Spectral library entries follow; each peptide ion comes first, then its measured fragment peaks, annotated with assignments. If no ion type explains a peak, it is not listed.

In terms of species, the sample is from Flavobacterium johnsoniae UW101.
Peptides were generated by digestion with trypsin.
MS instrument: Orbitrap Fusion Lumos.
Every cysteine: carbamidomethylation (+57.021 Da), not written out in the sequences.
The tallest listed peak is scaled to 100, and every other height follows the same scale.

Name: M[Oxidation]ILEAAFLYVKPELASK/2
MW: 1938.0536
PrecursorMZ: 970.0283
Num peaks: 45
197.127 8 b2-CH4SO
219.111 5 AF internal
227.101 10 PE internal
233.130 91 a2
234.144 11 y2
243.133 13 LE internal
261.125 54 b2
261.158 8 FL internal
272.123 4 EAA internal
277.153 6 LY internal
290.148 8 AAF internal
305.180 13 y3
310.211 14 b3-CH4SO
314.169 16 LEA internal
332.195 10 AFL internal
340.185 20 PEL internal
356.198 4 b3-H2O
374.209 51 b3
385.207 7 LEAA internal
403.232 9 AAFL internal
411.222 19 PELA internal
418.264 15 y4
424.221 14 FLY internal
439.253 7 b4-CH4SO
468.279 7 KPEL internal
495.257 7 AFLY internal
498.253 6 PELAS internal
503.250 14 b4
510.289 6 b5-CH4SO
547.302 5 y5
574.287 7 b5
581.325 9 b6-CH4SO
626.347 14 y6-H2O
644.357 100 y6
754.441 7 y7-H2O
772.451 43 y7
792.392 5 b7
871.519 16 y8
1034.580 33 y9
1147.662 21 y10
1294.729 21 y11
1365.765 20 y12
1436.801 13 y13
1565.840 11 y14
1678.926 6 y15
Probability correct: 99%

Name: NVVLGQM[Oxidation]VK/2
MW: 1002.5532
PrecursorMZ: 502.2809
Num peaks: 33
129.101 5 y1-H2O
130.085 1 y1-NH3
147.112 4 y1
171.148 2 VV-CO internal
185.164 5 VL-CO internal
186.086 2 GQ internal
186.123 100 a2
199.143 1 VV internal
213.159 3 VL internal
214.118 46 b2
246.180 2 y2
247.110 1 M[Oxidation]V internal
285.191 2 a3
295.175 2 b3-H2O
296.159 3 b3-NH3
299.170 3 LGQ internal
313.186 18 b3
329.217 4 y3-CH4SO
333.121 5 GQM[Oxidation] internal
393.215 7 y3
398.238 2 VLGQ internal
432.189 3 GQM[Oxidation]V internal
446.205 4 LGQM[Oxidation] internal
457.275 1 y4-CH4SO
504.248 1 y4-NH3
514.296 18 y5-CH4SO
521.273 2 y4
578.294 32 y5
627.379 27 y6-CH4SO
691.377 38 y6
726.447 44 y7-CH4SO
773.426 1 y7-NH3
790.445 42 y7
Probability correct: 99%

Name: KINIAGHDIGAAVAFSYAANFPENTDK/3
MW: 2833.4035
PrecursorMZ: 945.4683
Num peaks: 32
185.127 5 IA internal
227.102 8 PE internal
235.107 7 FS internal
242.149 6 IAG internal
299.170 7 NIA internal
306.144 8 AFS internal
341.144 13 PEN internal
425.231 20 b8(2+)
442.188 6 PENT internal
477.227 14 y4
510.283 29 b10(2+)
537.286 6 b11-NH3(2+)
545.802 63 b11(2+)
557.215 18 PENTD internal
581.320 54 b12(2+)
630.854 29 b13(2+)
666.371 24 b14(2+)
685.314 8 y6-H2O
686.295 7 y6-NH3
703.323 100 y6
849.451 15 b8
850.388 21 y7
964.432 12 y8
1035.468 27 y9
1090.593 21 b11
1106.503 16 y10
1161.631 28 b12
1260.695 10 b13
1269.574 8 y11
1331.726 7 b14
1332.733 8 b14 isotope
1356.593 15 y12
Probability correct: 99%